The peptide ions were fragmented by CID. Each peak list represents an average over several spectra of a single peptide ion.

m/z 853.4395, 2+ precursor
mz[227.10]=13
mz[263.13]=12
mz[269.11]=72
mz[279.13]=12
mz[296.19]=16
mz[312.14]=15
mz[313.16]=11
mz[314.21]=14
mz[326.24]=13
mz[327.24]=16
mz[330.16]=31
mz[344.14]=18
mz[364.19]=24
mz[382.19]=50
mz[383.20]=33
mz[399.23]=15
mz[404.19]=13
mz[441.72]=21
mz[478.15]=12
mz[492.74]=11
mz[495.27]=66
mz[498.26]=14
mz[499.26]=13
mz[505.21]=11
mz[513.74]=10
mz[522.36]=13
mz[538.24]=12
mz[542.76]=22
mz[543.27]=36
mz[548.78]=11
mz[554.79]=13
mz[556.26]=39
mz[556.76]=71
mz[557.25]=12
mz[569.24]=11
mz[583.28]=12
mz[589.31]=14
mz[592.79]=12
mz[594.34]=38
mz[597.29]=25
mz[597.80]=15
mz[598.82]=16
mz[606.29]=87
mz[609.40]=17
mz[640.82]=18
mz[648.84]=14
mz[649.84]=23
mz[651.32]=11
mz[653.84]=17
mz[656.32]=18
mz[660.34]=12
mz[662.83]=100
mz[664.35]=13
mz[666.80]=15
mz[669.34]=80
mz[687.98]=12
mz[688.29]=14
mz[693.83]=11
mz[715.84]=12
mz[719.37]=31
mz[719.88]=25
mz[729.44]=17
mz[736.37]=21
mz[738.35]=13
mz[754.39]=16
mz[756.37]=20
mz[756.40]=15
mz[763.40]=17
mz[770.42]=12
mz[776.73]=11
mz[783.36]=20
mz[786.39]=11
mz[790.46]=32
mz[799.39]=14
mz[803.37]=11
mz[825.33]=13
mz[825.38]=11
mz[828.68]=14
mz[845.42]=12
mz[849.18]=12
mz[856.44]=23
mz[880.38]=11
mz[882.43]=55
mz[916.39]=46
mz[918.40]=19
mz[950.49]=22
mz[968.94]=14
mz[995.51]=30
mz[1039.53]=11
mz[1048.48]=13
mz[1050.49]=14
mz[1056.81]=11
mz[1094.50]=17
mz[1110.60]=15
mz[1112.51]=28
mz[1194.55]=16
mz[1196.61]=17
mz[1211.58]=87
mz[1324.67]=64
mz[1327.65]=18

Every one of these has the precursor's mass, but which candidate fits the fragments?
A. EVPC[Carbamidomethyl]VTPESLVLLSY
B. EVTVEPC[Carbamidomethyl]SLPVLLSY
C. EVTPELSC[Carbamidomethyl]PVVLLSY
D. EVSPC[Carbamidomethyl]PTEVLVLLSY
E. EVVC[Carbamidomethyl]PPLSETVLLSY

Candidate C. Matched b and y ions by option: 8 for A, 8 for B, 14 for C, 7 for D and 8 for E.

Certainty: 99%
Annotation: {"y2": 269.11, "y3": 382.19, "y4": 495.27, "y5": 594.34, "y7": 790.46, "y8": 950.49, "b3": 330.16, "b5": 556.26, "b6": 669.34, "b7": 756.37, "b8": 916.39, "b10": 1112.51, "b11": 1211.58, "b12": 1324.67, "y3-H2O": 364.19, "b5-H2O": 538.24, "b6-H2O": 651.32, "b7-H2O": 738.35, "b10-H2O": 1094.50, "int. PVV": 296.19, "int. LLS": 314.21, "int. VLL": 326.24, "int. PVVLL": 522.36, "int. PVVLLS": 609.40, "b5 isotope": 557.25}